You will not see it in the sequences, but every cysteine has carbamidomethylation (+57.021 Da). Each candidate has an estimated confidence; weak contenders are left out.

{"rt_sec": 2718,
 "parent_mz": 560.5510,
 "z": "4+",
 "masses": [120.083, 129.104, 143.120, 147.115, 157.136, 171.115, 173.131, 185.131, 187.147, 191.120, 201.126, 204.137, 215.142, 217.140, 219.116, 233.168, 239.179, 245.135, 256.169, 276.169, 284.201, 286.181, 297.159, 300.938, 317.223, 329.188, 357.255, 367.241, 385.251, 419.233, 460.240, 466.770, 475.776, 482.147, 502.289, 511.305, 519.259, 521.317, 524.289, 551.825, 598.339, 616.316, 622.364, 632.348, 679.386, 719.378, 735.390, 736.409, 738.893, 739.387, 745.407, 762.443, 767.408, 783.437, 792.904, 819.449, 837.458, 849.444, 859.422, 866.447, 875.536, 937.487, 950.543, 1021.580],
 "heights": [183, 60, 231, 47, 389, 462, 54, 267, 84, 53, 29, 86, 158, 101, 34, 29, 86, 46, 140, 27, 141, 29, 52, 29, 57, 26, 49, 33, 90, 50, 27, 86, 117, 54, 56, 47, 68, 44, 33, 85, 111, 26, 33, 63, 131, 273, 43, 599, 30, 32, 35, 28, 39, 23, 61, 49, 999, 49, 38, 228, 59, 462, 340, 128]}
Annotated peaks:
mz,ion
147.12,y1
511.31,y5
598.34,y6
745.41,y7
735.39,y13(2+)
792.90,y14(2+)
849.44,y15(2+)
129.10,y1-H2O
524.29,b6-H2O
738.89,b14-H2O(2+)
739.39,b14-NH3(2+)
120.08,Imm-F
Sequence: QGGVSILDVREPNEFSGGHIK
How sure: probable
Other possibilities: none
Mods: none
Formula: C97H155N29O32
Precursor error: +15.9 ppm
Share of listed intensity explained: 10%
Backbone bonds with an ion: 7 of 20
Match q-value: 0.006
Observed mass: 2238.175 Da
Another precursor seems to contribute: VAITGGTGFLGK (2+), giving b2 171.12, y2 204.14, b3 284.20, y3 317.22, b4 385.25, y5 521.32, y6 622.36, y7 679.39, y8 736.41, y9 837.46, y10 950.54, y11 1021.58

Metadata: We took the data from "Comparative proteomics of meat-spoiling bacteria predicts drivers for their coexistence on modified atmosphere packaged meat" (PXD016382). Recorded for this sample: material: bacterial cells; medium: meat simulation medium; time: exponential growth phase. Enzymatic digestion was performed using trypsin. Acquisition: HCD on Q Exactive HF-X.